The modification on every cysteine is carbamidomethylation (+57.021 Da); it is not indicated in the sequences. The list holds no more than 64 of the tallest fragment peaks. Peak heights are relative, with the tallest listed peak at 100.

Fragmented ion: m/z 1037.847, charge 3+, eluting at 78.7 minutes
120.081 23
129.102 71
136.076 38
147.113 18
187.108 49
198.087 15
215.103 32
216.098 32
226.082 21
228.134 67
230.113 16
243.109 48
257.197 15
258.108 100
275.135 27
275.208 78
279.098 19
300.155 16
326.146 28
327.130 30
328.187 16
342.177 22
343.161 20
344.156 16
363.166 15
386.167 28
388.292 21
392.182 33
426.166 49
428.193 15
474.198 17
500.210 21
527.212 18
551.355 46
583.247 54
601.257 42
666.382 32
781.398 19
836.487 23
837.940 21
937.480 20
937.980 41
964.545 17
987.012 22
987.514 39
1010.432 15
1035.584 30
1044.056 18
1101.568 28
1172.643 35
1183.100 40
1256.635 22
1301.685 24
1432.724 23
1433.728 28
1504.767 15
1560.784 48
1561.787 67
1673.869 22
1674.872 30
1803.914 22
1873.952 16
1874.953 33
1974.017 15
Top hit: (+43.01)-DVQNTFYDIVAELGAMEHAQAVDYIKK
Confidence: 99%
Not ruled out: none in contention
Calculated mass: 3110.5019 Da; Explained intensity: 82%; Protein: NADPH--cytochrome P450 reductase (POR, P16435); Location: 638-664; Observed mass: 3110.519 Da; Residues the ladder does not order: D1-V2, F6-I9, A11-E12, G14-A15, A21-V22
Fragment assignments: [(120.081, "imm F"), (129.102, "y1-18"), (136.076, "imm Y"), (147.113, "y1"), (187.108, "internal VD-28"), (198.087, "internal NT-18"), (215.103, "internal VD"), (216.098, "internal NT"), (228.134, "internal VQ"), (230.113, "a2"), (243.109, "internal QN"), (257.197, "y2-18"), (258.108, "b2"), (275.208, "y2"), (279.098, "internal YD"), (300.155, "internal VAE"), (326.146, "internal QNT-18"), (328.187, "internal DIV"), (342.177, "internal VQN"), (344.156, "internal QNT"), (363.166, "internal NTF"), (386.167, "b3"), (388.292, "y3"), (392.182, "internal YDI"), (426.166, "internal FYD"), (500.210, "b4"), (527.212, "internal TFYD"), (551.355, "y4"), (583.247, "b5-18"), (601.257, "b5"), (666.382, "y5"), (836.487, "y7"), (937.480, "y17^2"), (937.980, "y17^2 iso1"), (964.545, "y8"), (987.012, "y18^2"), (987.514, "y18^2 iso1"), (1035.584, "y9"), (1172.643, "y10"), (1301.685, "y11"), (1432.724, "y12"), (1433.728, "y12 iso1"), (1560.784, "y14"), (1561.787, "y14 iso1"), (1673.869, "y15"), (1674.872, "y15 iso1"), (1873.952, "y17"), (1874.953, "y17 iso1")]

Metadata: Species sampled: Homo sapiens. Proteolytic enzyme: trypsin. Ions fragmented via HCD.